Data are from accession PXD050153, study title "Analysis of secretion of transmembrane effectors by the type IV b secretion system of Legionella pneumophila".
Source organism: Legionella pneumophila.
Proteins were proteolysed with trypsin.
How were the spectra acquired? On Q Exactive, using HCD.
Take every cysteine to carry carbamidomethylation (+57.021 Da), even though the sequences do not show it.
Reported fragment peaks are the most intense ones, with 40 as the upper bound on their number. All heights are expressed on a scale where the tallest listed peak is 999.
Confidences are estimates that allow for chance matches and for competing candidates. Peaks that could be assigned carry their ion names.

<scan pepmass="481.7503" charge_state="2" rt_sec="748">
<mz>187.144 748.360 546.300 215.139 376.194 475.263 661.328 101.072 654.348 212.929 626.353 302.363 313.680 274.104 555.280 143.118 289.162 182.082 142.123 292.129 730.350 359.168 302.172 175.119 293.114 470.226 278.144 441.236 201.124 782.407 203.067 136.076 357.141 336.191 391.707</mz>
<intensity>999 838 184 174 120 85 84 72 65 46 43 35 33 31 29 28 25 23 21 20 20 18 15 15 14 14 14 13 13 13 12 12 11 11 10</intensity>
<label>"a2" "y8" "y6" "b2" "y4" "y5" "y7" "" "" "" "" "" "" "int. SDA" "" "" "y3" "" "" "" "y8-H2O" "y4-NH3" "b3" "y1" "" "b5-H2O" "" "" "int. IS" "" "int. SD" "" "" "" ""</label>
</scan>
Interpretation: TISDAVSGGR - 0.99
PTMs: none | Formula: C38H67N13O16 | Calculated monoisotopic mass: 961.4829 Da | Precursor mass error: +3.3 ppm | Intensity explained: 84% | Cleavages seen: 7 of 9 | Neutral mass: 961.486 Da | Order not shown by the fragments: T1-I2